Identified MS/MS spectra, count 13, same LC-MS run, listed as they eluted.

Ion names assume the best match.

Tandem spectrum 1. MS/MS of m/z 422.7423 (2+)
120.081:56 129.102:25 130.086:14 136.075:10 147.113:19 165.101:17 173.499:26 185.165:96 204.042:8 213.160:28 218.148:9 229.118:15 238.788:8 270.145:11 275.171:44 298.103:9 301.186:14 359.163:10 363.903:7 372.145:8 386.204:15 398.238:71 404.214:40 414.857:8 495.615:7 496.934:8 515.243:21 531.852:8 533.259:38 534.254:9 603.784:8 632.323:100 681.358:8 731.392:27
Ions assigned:
m/z 129.102: y1-H2O
m/z 130.086: y1-NH3
m/z 147.113: y1
m/z 185.165: a2
m/z 213.160: b2
m/z 218.148: y2
m/z 229.118: internal VE
m/z 275.171: y3
m/z 386.204: y4-H2O
m/z 404.214: y4
m/z 515.243: y5-H2O
m/z 533.259: y5
m/z 632.323: y6
m/z 731.392: y7
Candidates, best first:
- IVVEEGAK - 99%
Elemental formula: C37H65N9O13
Monoisotopic mass: 843.4702 Da
Error: -0.2 ppm
Backbone bonds with an ion: 7 of 7
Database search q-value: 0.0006
Measured neutral mass: 843.470 Da
Order not fixed by the main ion series: none

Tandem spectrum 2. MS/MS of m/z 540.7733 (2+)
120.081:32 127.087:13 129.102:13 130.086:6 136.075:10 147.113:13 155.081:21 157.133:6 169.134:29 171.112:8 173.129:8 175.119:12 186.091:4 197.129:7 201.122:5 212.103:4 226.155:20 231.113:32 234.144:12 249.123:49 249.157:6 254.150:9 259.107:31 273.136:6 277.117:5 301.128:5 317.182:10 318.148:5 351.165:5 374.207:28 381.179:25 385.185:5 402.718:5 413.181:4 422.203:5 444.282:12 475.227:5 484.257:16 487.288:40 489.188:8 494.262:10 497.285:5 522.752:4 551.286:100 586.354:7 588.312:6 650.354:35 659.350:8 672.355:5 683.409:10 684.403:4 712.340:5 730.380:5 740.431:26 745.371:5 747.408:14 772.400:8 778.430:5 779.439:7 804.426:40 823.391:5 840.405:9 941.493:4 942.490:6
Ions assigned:
m/z 120.081: imm. F
m/z 127.087: internal GP-CO
m/z 129.102: y1-H2O
m/z 130.086: y1-NH3
m/z 147.113: y1
m/z 155.081: internal GP
m/z 169.134: internal PV-CO
m/z 171.112: internal GI
m/z 197.129: internal PV
m/z 234.144: y2
m/z 249.123: a2
m/z 254.150: internal GPV
m/z 259.107: b2-H2O
m/z 277.117: b2
m/z 317.182: y3-CH4SO
m/z 318.148: internal GIM(ox)
m/z 374.207: y7++
m/z 381.179: y3
m/z 402.718: y8++
m/z 413.181: b4-H2O
m/z 487.288: y5-CH4SO
m/z 494.262: y4
m/z 551.286: y5
m/z 586.354: y6-CH4SO
m/z 650.354: y6
m/z 683.409: y7-CH4SO
m/z 730.380: y7-NH3
m/z 740.431: y8-CH4SO
m/z 747.408: y7
m/z 804.426: y8
Candidates, best first:
- EFGPVGIM(ox)SK - 99%
Elemental formula: C48H77N11O15S
Monoisotopic mass: 1079.5321 Da
Error: -0.1 ppm
Backbone bonds with an ion: 8 of 9
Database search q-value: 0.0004
Measured neutral mass: 1079.532 Da
Order not fixed by the main ion series: E1-F2

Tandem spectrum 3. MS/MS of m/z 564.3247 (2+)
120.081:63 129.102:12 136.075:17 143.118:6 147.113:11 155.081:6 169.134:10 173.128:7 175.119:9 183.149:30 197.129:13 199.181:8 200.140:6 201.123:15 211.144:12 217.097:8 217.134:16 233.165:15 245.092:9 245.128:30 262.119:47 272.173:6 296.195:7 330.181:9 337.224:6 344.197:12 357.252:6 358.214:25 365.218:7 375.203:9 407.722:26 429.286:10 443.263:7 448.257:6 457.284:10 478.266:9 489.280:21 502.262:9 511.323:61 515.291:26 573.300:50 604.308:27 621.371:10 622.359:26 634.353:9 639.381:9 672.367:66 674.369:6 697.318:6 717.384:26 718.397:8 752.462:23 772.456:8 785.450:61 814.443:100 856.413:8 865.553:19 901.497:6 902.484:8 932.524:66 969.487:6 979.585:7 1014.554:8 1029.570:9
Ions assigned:
m/z 173.128: a2
m/z 175.119: y1
m/z 201.123: b2
m/z 296.195: b3-H2O
m/z 407.722: y7++
m/z 489.280: y4
m/z 604.308: y5
m/z 621.371: b6-H2O
m/z 639.381: b6
m/z 717.384: y6
m/z 814.443: y7
m/z 1014.554: y9
Candidates, best first:
- ISIPLDSNLR - 99%
Elemental formula: C49H86N14O16
Monoisotopic mass: 1126.6346 Da
Error: +0.2 ppm
Backbone bonds with an ion: 7 of 9
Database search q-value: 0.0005
Measured neutral mass: 1126.635 Da
Order not fixed by the main ion series: S7-L9
Likely interfering peptide: VPFLVAETPR [z=2] - b2 197.129, y2 272.173, b3 344.197, b4 457.284, y4 502.262, y5 573.300, y6 672.367, y7 785.450, y8 932.524, y9 1029.570

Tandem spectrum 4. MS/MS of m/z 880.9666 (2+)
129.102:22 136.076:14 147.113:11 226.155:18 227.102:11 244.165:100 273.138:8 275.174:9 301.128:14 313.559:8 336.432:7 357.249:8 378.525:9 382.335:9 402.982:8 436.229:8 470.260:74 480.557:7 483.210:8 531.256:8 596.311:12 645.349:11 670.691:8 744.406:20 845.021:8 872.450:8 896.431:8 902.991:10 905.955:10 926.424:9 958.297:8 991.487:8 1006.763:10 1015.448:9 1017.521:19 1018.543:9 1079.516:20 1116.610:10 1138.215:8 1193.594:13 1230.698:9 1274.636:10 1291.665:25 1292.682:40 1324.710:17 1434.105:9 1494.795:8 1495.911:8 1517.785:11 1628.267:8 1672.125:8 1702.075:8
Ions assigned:
m/z 129.102: y1-H2O
m/z 136.076: imm. Y
m/z 147.113: y1
m/z 226.155: y2-H2O
m/z 227.102: internal PE
m/z 244.165: y2
m/z 470.260: y4
m/z 531.256: b10-H2O++
m/z 744.406: b7
m/z 872.450: prec-NH3++
m/z 1017.521: y9
m/z 1079.516: b10
m/z 1274.636: b12-NH3
m/z 1291.665: b12
Candidates, best first:
- KGMNTLVGYDLVPEPK - 90%
Elemental formula: C79H129N19O24S
Monoisotopic mass: 1759.9179 Da
Error: +0.4 ppm
Backbone bonds with an ion: 5 of 15
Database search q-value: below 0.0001
Measured neutral mass: 1759.919 Da
Order not fixed by the main ion series: K1-V7, G8-D10, L11-V12, P13-E14

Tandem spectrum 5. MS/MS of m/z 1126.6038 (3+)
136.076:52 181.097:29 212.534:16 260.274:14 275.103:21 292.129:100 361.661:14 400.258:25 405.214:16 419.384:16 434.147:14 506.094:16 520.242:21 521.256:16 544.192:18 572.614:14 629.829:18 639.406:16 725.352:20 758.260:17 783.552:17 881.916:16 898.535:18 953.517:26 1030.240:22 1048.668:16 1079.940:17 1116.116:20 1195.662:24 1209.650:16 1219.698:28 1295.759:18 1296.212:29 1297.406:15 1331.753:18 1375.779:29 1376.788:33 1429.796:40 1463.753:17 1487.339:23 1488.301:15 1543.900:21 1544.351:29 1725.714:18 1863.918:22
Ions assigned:
m/z 136.076: imm. Y
m/z 275.103: b2-NH3
m/z 292.129: b2
m/z 400.258: y4
m/z 405.214: b3
m/z 520.242: b4
m/z 629.829: b12-NH3++
m/z 898.535: y8
m/z 1116.116: y21++
m/z 1219.698: y11
m/z 1375.779: y13
m/z 1376.788: y13 isotope
m/z 1429.796: y28++
Candidates, best first:
- YQLDPTASISAKVNNSSLIGVGYTQTLRPGVK - 90%
Elemental formula: C149H245N41O48
Monoisotopic mass: 3376.7991 Da
Error: -2.8 ppm
Backbone bonds with an ion: 8 of 31
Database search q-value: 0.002
Measured neutral mass: 3376.790 Da
Order not fixed by the main ion series: Y1-Q2, P5-A11, K12-I19, G20-V21, G22-T24, Q25-R28, P29-K32

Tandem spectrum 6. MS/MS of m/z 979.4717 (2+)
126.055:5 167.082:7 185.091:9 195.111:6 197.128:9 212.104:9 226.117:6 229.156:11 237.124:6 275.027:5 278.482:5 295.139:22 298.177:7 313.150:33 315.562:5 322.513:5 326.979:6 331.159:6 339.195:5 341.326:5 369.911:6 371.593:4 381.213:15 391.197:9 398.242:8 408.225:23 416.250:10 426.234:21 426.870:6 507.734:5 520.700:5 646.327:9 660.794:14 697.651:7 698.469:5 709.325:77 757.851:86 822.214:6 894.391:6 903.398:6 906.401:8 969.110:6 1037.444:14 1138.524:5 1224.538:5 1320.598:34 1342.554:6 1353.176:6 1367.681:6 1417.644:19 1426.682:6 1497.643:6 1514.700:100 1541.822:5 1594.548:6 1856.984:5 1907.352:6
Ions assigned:
m/z 167.082: internal PS-H2O
m/z 185.091: internal PS
m/z 195.111: internal PP
m/z 212.104: b3-H2O
m/z 313.150: b4-H2O
m/z 331.159: b4
m/z 381.213: internal PPSV
m/z 426.234: b5-H2O
m/z 646.327: y5
m/z 660.794: y11++
m/z 709.325: y12++
m/z 757.851: y13++
m/z 906.401: y7
m/z 1037.444: y8
m/z 1320.598: y11
m/z 1417.644: y12
m/z 1514.700: y13
Candidates, best first:
- GATTLPPPSVMMEEVNER - 90%
Elemental formula: C82H136N22O29S2
Monoisotopic mass: 1956.9285 Da
Error: +0.2 ppm
Backbone bonds with an ion: 7 of 17
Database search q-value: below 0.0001
Measured neutral mass: 1956.929 Da
Order not fixed by the main ion series: G1-T4, P8-V10, M12-E13, E14-R18

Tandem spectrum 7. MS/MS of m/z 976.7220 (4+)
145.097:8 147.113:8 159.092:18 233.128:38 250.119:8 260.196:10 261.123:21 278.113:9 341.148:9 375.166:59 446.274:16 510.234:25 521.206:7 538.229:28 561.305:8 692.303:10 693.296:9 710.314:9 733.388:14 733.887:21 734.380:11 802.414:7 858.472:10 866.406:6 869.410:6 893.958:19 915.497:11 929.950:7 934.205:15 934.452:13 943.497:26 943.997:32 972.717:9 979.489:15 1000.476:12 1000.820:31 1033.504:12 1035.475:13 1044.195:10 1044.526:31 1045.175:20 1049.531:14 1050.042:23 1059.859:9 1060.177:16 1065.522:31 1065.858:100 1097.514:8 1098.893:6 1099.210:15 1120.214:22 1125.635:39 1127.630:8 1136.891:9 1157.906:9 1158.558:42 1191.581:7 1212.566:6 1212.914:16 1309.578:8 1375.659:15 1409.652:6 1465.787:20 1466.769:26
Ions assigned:
m/z 145.097: a2
m/z 147.113: y1
m/z 159.092: imm. W
m/z 260.196: y2
m/z 341.148: internal PQD
m/z 375.166: internal PYN
m/z 446.274: y3
m/z 538.229: internal PYNY
m/z 561.305: y4
m/z 692.303: b6-H2O
m/z 693.296: b6-NH3
m/z 710.314: b6
m/z 733.388: y13++
m/z 733.887: y13++ isotope
m/z 858.472: y7
m/z 893.958: y16++
m/z 915.497: y8
m/z 943.497: y17++
m/z 943.997: y17++ isotope
m/z 1049.531: y19++
m/z 1050.042: y19++ isotope
m/z 1065.522: y29+++
m/z 1065.858: y29+++ isotope
m/z 1125.635: y10
m/z 1157.906: y31+++
m/z 1465.787: y13
Candidates, best first:
- ATPYNYPVPVRDDGNM(ox)PDVPSHPQDPLGPSLDWLK - 90%
Elemental formula: C175H259N45O55S
Monoisotopic mass: 3902.8574 Da
Error: +0.4 ppm
Backbone bonds with an ion: 13 of 34
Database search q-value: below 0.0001
Measured neutral mass: 3902.859 Da
Order not fixed by the main ion series: A1-Y4, N5-Y6, P7-M16, P17-D18, P20-H22, P23-D25, P26-L27, P29-L31

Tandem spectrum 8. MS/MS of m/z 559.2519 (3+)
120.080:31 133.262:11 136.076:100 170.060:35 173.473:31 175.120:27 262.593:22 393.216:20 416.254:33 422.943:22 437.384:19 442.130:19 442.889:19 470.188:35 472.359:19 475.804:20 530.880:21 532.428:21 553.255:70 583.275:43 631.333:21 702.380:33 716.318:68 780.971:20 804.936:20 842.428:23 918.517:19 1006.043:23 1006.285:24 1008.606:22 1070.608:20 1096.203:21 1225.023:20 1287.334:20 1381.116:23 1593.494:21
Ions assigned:
m/z 120.080: imm. F
m/z 136.076: imm. Y
m/z 175.120: y1
m/z 470.188: b4
m/z 553.255: y4
m/z 583.275: b5
m/z 716.318: y5
Candidates, best first:
- DPQELYDVYC(cam)FAR - 90%
Elemental formula: C75H106N18O24S
Monoisotopic mass: 1674.7348 Da
Error: -0.6 ppm
Backbone bonds with an ion: 5 of 12
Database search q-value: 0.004
Measured neutral mass: 1674.734 Da
Order not fixed by the main ion series: D1-E4, Y6-V8, C10-A12

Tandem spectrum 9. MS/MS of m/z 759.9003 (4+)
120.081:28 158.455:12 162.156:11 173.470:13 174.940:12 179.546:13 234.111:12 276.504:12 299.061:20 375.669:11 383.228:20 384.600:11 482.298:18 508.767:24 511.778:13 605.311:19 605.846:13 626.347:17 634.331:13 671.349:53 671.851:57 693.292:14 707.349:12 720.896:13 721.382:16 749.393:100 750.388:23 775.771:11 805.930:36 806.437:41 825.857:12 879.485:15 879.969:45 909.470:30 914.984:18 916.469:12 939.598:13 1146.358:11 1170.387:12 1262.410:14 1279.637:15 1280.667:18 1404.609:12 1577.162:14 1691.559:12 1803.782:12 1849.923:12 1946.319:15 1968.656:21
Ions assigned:
m/z 120.081: imm. F
m/z 508.767: y10++
m/z 626.347: b6
m/z 671.349: y13++
m/z 671.851: y13++ isotope
m/z 749.393: y15++
m/z 805.930: y16++
m/z 806.437: y16++ isotope
m/z 879.485: y17++
m/z 909.470: b9
m/z 914.984: y18++
m/z 1279.637: b13
Candidates, best first:
- LPLQSSPEGLDAAFIGVPLDTGTSNRPGAR - 90%
Elemental formula: C132H214N38O44
Monoisotopic mass: 3035.5676 Da
Error: +1.5 ppm
Backbone bonds with an ion: 8 of 29
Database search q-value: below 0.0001
Measured neutral mass: 3035.572 Da
Order not fixed by the main ion series: L1-S6, P7-G9, L10-A12, G16-V17, P18-D20, T21-R30

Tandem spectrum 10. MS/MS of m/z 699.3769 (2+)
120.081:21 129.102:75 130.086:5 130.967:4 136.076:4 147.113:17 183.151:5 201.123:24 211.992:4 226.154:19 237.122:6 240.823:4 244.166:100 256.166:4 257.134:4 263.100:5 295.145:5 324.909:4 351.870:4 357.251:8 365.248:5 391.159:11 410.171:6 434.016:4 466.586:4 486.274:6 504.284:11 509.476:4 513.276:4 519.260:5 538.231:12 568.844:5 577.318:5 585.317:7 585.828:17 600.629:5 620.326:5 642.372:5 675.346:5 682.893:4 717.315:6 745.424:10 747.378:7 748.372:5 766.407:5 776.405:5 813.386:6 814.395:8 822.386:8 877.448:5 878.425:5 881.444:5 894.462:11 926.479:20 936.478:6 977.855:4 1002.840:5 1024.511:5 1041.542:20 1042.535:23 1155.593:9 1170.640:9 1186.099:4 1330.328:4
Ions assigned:
m/z 120.081: imm. F
m/z 129.102: y1-H2O
m/z 130.086: y1-NH3
m/z 147.113: y1
m/z 201.123: a2
m/z 226.154: y2-H2O
m/z 244.166: y2
m/z 357.251: y3
m/z 391.159: internal FQD
m/z 410.171: internal DFF
m/z 486.274: b4-H2O
m/z 504.284: b4
m/z 519.260: internal KFQD
m/z 538.231: internal FQDF
m/z 585.317: y9++
m/z 747.378: b6
m/z 766.407: y6
m/z 877.448: y7-NH3
m/z 894.462: y7
m/z 1024.511: y8-NH3
m/z 1041.542: y8
Candidates, best first:
- DIKFQDFFIPK - 99%
Elemental formula: C69H100N14O17
Monoisotopic mass: 1396.7391 Da
Error: +0.1 ppm
Backbone bonds with an ion: 8 of 10
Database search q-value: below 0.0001
Measured neutral mass: 1396.739 Da
Order not fixed by the main ion series: D1-I2

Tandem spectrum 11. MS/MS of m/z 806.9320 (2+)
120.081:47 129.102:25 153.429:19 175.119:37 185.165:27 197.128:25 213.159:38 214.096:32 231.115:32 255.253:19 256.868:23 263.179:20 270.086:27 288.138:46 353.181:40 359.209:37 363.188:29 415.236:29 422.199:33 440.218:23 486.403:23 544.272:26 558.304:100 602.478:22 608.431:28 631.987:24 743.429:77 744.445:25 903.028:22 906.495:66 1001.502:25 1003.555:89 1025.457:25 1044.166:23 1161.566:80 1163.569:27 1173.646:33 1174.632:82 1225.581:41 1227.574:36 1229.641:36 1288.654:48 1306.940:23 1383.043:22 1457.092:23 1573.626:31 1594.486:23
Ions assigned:
m/z 129.102: y1-H2O
m/z 197.128: a2
m/z 353.181: b3
m/z 363.188: y3
m/z 422.199: b4-H2O
m/z 440.218: b4
m/z 743.429: y7
m/z 906.495: y8
m/z 1173.646: y11
Candidates, best first:
- (pyro)-QLQSPAVYPVALSEK - 90%
Elemental formula: C74H117N17O23
Monoisotopic mass: 1611.8508 Da
Error: -0.9 ppm
Backbone bonds with an ion: 5 of 14
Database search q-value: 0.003
Measured neutral mass: 1611.849 Da
Order not fixed by the main ion series: Q1-Q3, P5-V7, P9-L12, S13-K15

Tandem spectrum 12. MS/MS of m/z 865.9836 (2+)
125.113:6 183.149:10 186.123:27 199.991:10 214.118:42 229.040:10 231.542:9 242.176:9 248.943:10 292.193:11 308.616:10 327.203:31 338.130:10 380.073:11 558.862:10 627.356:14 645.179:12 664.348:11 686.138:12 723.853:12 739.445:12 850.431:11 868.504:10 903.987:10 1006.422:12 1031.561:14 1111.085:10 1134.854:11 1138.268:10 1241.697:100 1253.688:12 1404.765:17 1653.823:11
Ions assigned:
m/z 186.123: a2
m/z 214.118: b2
m/z 327.203: b3
m/z 627.356: y6
m/z 868.504: y8
m/z 1031.561: y9
m/z 1241.697: y11
m/z 1404.765: y12
Candidates, best first:
- NVLYPLYQLGGPQLR - 90%
Elemental formula: C81H127N21O21
Monoisotopic mass: 1729.9515 Da
Error: +0.6 ppm
Backbone bonds with an ion: 6 of 14
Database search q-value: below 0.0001
Measured neutral mass: 1729.953 Da
Order not fixed by the main ion series: N1-V2, P5-L6, Q8-L9, G10-R15

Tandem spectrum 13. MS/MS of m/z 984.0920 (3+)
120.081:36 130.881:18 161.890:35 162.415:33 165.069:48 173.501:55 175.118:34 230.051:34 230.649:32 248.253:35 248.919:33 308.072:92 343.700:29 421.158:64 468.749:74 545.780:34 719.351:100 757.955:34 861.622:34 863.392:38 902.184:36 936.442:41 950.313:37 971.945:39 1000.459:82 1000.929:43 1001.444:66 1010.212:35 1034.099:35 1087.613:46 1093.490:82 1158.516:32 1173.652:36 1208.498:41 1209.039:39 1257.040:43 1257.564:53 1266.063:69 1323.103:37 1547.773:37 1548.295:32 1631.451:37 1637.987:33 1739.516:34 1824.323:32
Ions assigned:
m/z 120.081: imm. F
m/z 175.118: y1
m/z 308.072: b2
m/z 421.158: b3
m/z 468.749: y7++
m/z 719.351: y12++
m/z 936.442: y16++
m/z 971.945: y17++
m/z 1000.459: y18++
m/z 1093.490: y19++
m/z 1208.498: b10-H2O
m/z 1257.040: y22-NH3++
Candidates, best first:
- M(ox)C(cam)INTEWGAFGDDGSLEDIRTEFDR - 90%
Elemental formula: C124H184N34O46S2
Monoisotopic mass: 2949.2545 Da
Error: -0.1 ppm
Backbone bonds with an ion: 9 of 24
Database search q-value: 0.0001
Measured neutral mass: 2949.254 Da
Order not fixed by the main ion series: M1-C2, N4-E6, F10-D13, G14-D18, I19-D24

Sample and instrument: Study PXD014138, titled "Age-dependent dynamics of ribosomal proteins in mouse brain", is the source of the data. Source organism: Mus musculus. The sample: strain: CD-1 IGS. Enzymatic digestion was performed using trypsin. The data come from Orbitrap Fusion.